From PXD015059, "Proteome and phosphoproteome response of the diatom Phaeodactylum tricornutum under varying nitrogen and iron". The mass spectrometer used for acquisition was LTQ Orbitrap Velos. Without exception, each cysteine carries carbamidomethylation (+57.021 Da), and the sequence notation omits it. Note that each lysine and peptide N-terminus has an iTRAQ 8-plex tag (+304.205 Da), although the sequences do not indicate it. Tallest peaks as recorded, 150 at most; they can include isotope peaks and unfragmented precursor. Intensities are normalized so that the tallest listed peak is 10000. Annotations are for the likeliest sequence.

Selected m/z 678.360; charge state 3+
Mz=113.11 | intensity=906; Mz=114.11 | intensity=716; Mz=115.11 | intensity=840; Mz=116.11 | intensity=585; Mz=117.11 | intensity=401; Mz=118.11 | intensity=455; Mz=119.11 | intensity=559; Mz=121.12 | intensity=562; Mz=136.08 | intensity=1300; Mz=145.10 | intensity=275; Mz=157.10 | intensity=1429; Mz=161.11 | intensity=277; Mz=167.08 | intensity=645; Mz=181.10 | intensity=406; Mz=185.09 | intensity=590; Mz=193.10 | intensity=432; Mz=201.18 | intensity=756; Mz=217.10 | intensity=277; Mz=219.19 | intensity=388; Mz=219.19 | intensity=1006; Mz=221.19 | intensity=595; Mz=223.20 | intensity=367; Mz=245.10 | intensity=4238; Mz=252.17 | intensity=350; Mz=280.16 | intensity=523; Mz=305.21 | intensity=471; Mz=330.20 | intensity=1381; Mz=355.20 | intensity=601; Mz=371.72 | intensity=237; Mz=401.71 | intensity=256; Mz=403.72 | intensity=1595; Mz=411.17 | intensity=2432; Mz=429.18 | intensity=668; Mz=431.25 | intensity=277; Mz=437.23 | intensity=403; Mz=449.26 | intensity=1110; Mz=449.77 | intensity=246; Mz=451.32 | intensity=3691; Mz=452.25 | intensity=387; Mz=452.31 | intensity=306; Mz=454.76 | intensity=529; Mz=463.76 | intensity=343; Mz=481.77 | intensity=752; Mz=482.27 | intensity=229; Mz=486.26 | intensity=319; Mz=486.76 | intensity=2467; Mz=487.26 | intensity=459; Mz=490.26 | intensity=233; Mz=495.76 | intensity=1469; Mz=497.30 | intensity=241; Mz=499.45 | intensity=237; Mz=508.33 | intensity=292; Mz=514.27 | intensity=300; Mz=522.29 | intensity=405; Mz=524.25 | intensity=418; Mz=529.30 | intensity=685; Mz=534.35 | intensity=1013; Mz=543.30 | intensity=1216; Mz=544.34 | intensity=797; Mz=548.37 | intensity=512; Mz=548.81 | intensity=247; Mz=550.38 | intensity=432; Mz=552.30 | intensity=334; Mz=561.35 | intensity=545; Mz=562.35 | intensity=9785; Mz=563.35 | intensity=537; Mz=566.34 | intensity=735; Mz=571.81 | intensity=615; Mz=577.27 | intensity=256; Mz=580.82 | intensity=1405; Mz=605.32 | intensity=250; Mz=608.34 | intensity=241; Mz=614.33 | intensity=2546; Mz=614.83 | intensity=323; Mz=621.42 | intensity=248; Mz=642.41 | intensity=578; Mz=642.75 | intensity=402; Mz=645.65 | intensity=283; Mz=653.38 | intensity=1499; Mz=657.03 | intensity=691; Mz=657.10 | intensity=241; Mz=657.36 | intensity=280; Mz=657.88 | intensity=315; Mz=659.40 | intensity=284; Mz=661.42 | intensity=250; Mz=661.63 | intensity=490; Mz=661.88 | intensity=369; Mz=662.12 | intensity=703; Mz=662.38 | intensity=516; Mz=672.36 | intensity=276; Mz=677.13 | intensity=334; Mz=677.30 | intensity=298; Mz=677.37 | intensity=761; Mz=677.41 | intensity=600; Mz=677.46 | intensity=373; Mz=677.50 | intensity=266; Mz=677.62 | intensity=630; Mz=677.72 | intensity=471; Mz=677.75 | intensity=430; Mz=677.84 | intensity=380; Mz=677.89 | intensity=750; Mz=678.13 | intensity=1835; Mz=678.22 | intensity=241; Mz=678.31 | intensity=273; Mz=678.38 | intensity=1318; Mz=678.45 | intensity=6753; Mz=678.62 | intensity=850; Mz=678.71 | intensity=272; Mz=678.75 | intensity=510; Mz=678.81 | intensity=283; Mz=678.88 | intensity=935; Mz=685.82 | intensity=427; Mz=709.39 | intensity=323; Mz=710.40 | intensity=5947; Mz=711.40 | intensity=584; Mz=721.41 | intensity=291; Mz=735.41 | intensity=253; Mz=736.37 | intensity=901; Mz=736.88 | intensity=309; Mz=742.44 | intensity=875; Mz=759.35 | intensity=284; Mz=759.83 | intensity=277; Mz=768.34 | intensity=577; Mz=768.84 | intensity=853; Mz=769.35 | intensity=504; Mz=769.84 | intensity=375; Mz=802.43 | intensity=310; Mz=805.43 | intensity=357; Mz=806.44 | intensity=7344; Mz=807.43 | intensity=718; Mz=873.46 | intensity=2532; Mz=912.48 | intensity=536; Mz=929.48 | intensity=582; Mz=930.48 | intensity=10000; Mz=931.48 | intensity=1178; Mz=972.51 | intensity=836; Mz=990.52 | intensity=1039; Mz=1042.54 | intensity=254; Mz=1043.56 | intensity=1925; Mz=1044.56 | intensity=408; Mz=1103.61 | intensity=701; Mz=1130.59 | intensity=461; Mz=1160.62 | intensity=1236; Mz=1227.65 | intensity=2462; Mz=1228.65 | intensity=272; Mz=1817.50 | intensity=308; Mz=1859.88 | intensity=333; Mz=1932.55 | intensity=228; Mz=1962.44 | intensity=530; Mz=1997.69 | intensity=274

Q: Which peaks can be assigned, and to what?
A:
ion	m/z
reporter	113.11
reporter	114.11
reporter	115.11
reporter	116.11
reporter	117.11
reporter	118.11
reporter	119.11
reporter	121.12
imm Y	136.08
internal PS-CO	157.10
internal PS-H2O	167.08
internal PS	185.09
internal PM[Oxidation]-CO	217.10
internal PM[Oxidation]	245.10
whole tag	305.21
internal PSIG	355.20
internal PM[Oxidation]PS	429.18
b2-H2O	431.25
y5++	437.23
b2	449.26
y1	451.32
y1 isotope	452.31
y7++	522.29
a3	534.35
b3-H2O	544.34
b3	562.35
b3 isotope	563.35
y2	566.34
y9-H2O++	605.32
y9++	614.33
y9++ isotope	614.83
y3	653.38
precursor-CH4SO+++	657.03
precursor-CH4SO+++ isotope	657.36
b4	659.40
precursor-H2O+++	672.36
y4	710.40
y4 isotope	711.40
y11++	736.37
y11++ isotope	736.88
b5-CH4SO	742.44
b5	806.44
b5 isotope	807.43
y5	873.46
y6-H2O	912.48
y6	930.48
y6 isotope	931.48
b7-H2O	972.51
b7	990.52
y7	1043.56
y7 isotope	1044.56
b8	1103.61
y8	1130.59
b9	1160.62
y9	1227.65
y9 isotope	1228.65

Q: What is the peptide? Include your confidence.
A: GSIPM[Oxidation]PSIGYGSDK (very high, 99%)

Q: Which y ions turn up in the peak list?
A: y1, y2, y3, y4, y5, y6, y7, y8, y9 and y11.